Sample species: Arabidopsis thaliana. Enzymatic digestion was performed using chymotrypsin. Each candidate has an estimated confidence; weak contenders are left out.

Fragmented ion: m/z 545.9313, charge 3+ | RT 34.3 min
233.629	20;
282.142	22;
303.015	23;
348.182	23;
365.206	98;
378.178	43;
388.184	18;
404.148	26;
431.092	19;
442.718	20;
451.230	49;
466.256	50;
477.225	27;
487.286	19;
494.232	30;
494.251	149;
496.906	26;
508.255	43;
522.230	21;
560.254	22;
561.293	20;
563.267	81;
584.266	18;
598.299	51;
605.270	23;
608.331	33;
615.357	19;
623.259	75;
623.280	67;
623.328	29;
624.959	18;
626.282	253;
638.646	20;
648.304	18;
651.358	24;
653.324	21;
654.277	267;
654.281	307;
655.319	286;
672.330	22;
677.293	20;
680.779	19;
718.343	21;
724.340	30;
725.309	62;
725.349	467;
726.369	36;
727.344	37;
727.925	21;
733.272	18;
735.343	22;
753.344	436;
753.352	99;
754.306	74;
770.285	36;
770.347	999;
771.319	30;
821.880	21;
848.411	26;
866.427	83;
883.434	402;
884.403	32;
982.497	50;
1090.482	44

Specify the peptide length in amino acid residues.
Residues: 13.

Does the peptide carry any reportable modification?
Yes, the peptide is modified: carbamidomethylation on C5.

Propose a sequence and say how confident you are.
RAHEC(+57.02)VIDGFERF
Assignment confidence: 99%

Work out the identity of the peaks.
770.347 y6+, 725.349 a6+, 753.344 b6+, 883.434 y7+, 655.319 y5+, 654.277 b5+, 626.282 a5+, 494.251 b4+, 365.206 b3+, 866.427 b7+, 598.299 y4+, 982.497 y8+, 451.230 y3+, 477.225 b4-NH3+, 848.411 b7-H2O+, 584.266 b10-H2O++

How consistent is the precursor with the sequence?
Since the calculated m/z is 545.9281, the error works out to +5.9 ppm.